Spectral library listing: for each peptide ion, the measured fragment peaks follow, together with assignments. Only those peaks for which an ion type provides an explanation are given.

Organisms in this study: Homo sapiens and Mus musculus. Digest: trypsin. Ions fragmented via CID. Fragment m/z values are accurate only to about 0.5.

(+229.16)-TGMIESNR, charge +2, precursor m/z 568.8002
(175.03 | 55) "y1"
(331.25 | 71) "b1"
(358.10 | 19) "y3-H2O"
(376.13 | 426) "y3"
(377.21 | 30) "y3 isotope"
(388.31 | 42) "b2"
(491.27 | 52) "a3"
(505.29 | 35) "y4"
(519.23 | 215) "b3"
(520.41 | 26) "b3 isotope"
(560.04 | 1000) "precursor-H2O 2+"
(604.32 | 37) "a4"
(632.29 | 271) "b4"
(633.20 | 19) "b4 isotope"
(761.37 | 650) "b5"
(806.41 | 224) "y7"
(830.37 | 20) "b6-H2O"
(848.29 | 83) "b6"
(944.48 | 40) "b7-H2O"
(962.47 | 163) "b7"
(963.65 | 47) "b7 isotope"
Estimated confidence: 99%

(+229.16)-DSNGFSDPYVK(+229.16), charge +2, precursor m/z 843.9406
(345.14 | 24) "b1"
(376.13 | 96) "y1"
(475.37 | 55) "y2"
(546.11 | 23) "b3"
(722.30 | 23) "a5"
(735.42 | 1000) "y4"
(736.45 | 185) "y4 isotope"
(750.26 | 58) "b5"
(832.56 | 25) "y5-H2O"
(833.64 | 17) "y5-H2O isotope"
(934.26 | 38) "b7-H2O"
(937.47 | 25) "y6"
(938.31 | 12) "y6 isotope"
(952.43 | 863) "b7"
(953.46 | 295) "b7 isotope"
(1141.46 | 29) "y8"
(1212.35 | 32) "b9"
(1213.31 | 12) "b9 isotope"
(1311.34 | 62) "b10"
(1312.23 | 33) "b10 isotope"
Estimated confidence: 99%